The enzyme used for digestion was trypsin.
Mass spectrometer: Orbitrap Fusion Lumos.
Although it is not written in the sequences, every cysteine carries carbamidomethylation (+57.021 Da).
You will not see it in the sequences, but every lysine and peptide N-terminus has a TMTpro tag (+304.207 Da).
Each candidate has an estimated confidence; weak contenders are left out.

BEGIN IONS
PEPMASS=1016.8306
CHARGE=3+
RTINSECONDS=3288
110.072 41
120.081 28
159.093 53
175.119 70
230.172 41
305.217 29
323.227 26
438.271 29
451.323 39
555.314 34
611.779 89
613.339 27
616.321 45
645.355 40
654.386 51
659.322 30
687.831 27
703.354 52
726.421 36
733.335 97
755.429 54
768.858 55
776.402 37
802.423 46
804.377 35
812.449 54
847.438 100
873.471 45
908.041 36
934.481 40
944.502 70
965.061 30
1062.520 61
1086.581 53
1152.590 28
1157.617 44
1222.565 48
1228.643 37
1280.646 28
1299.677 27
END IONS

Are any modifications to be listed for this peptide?
No.

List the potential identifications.
GPADMASQCWGAAAAAAAAAAAVSGGAQQR
Certainty: very high, 99%

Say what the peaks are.
mz,ion
847.438,b6
175.119,y1
944.502,y10
1062.520,b8
1086.581,y12
159.093,imm(W)
703.354,y7
1222.565,b9
802.423,y8
873.471,y9
616.321,y6
1157.617,y13
645.355,b4
934.481,b7
776.402,b5
1228.643,y14
305.217,tag ion
1299.677,y15

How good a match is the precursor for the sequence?
The calculated value is m/z 1016.8282, and the resulting error is +2.4 ppm.